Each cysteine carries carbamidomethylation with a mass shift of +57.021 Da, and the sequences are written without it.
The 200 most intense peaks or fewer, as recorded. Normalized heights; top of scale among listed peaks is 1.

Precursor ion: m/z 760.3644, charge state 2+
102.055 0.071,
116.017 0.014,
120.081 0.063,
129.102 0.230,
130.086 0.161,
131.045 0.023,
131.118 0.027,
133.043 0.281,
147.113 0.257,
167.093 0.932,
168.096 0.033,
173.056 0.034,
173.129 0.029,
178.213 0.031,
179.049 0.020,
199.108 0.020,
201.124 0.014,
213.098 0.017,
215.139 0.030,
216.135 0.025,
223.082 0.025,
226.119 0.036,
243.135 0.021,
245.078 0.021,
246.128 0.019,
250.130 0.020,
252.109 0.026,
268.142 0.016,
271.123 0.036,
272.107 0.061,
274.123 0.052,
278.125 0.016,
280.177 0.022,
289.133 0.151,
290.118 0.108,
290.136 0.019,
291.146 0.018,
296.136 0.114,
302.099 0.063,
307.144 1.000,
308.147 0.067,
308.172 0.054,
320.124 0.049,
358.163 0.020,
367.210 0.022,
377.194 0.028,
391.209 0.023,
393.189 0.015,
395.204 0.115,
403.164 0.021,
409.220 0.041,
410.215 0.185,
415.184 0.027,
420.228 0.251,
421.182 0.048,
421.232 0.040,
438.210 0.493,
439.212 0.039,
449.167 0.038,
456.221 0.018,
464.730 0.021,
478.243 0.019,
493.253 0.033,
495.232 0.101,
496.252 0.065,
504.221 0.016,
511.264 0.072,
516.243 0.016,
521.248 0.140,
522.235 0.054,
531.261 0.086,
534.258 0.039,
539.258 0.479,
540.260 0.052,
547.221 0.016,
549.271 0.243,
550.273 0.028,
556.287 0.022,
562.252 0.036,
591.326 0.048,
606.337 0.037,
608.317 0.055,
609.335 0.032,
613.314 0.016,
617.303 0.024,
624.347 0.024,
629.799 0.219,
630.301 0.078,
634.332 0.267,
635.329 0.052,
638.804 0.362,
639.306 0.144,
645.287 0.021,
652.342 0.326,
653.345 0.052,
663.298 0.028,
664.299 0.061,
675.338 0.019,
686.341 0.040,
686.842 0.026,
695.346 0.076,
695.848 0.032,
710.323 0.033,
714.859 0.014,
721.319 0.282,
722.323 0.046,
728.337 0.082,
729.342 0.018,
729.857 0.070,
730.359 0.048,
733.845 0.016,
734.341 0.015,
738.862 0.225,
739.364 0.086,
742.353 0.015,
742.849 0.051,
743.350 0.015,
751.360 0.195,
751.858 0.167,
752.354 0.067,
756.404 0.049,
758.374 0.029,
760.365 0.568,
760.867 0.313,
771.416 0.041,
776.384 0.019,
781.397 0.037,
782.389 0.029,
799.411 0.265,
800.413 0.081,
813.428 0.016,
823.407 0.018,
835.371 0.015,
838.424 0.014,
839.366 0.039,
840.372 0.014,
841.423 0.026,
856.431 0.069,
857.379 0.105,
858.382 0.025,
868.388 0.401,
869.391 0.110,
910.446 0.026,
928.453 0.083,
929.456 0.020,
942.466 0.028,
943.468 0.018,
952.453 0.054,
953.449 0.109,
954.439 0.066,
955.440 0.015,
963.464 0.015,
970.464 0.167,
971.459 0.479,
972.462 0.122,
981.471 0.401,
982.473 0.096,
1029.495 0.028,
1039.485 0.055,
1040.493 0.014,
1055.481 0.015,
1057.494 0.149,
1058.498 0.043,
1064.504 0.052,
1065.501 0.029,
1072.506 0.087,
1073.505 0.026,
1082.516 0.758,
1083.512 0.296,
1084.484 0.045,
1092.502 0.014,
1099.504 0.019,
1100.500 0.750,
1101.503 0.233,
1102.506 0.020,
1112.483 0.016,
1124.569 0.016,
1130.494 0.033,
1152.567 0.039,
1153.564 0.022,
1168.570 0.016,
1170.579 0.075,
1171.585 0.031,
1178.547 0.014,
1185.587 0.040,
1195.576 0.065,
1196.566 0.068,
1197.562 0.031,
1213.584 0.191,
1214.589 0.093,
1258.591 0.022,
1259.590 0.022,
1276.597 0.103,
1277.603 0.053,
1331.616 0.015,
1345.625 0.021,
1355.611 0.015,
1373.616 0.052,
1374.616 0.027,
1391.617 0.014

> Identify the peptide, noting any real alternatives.
KAYKDSYEN(deam)ICK
Confidence: very likely, 90%
Other possibilities: none in contention

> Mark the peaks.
{"102.055": "Imm-E", "129.102": "y1-H2O", "130.086": "y1-NH3", "133.043": "Imm-C(cam)", "147.113": "y1", "289.133": "y2-H2O", "290.118": "y2-NH3", "290.136": "y2-H2O isotope", "307.144": "y2", "308.147": "y2 isotope", "358.163": "int(EN(deam)I)", "420.228": "y3", "421.232": "y3 isotope", "493.253": "b8++", "606.337": "b5", "664.299": "y5", "675.338": "b6-H2O", "751.360": "p-H2O++", "751.858": "p-H2O++ isotope", "752.354": "p-H2O++ 2nd isotope", "760.365": "p++", "760.867": "p++ isotope", "838.424": "b7-H2O", "856.431": "b7", "1072.506": "a9", "1073.505": "a9 isotope", "1082.516": "b9-H2O", "1083.512": "b9-H2O isotope", "1100.500": "b9", "1101.503": "b9 isotope", "1102.506": "b9 2nd isotope", "1185.587": "a10", "1195.576": "b10-H2O", "1196.566": "b10-NH3", "1197.562": "b10-NH3 isotope", "1213.584": "b10", "1214.589": "b10 isotope", "1345.625": "a11", "1355.611": "b11-H2O", "1373.616": "b11", "1374.616": "b11 isotope", "1391.617": "y11"}

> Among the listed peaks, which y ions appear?
y1, y2, y3, y5 and y11.

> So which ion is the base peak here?
m/z 307.144 corresponds to y2, i.e. the last 2 residues (CK), charge 1+.